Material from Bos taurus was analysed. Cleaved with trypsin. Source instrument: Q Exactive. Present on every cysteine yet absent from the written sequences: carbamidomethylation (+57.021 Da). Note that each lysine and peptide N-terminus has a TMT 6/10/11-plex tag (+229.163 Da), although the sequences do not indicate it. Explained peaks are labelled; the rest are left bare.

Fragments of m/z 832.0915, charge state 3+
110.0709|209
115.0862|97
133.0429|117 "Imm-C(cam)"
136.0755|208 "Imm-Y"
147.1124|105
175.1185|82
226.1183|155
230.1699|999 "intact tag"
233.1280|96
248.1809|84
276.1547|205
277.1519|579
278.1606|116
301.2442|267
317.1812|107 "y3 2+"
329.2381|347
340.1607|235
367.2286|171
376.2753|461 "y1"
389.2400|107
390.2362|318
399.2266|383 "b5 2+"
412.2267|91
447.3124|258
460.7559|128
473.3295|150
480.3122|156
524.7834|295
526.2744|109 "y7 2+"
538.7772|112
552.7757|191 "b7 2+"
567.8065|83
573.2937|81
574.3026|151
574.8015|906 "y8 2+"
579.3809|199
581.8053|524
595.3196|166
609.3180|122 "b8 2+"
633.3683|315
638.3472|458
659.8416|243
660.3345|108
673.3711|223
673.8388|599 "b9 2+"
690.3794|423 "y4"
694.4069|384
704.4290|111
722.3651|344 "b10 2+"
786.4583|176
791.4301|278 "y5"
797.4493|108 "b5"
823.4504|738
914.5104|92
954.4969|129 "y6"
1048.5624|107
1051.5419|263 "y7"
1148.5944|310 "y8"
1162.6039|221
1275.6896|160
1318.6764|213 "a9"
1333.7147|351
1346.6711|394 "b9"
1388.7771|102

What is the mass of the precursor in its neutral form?
Applying (m/z − 1.00728) × 3 yields 2493.253 Da.

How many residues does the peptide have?
The peptide is 17 residues long.

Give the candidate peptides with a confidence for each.
AQRPDFCLEPPYTGPCK
Confidence in the match: high, 99%
Competing matches: none

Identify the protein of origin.
Pancreatic trypsin inhibitor (P00974), residues 34 to 50 (shared; other genes: 3).

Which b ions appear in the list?
b5, b7, b8, b9 and b10.

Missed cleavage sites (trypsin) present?
Zero missed sites.

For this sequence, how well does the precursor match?
A theoretical m/z of 832.0923 puts the error at -0.9 ppm.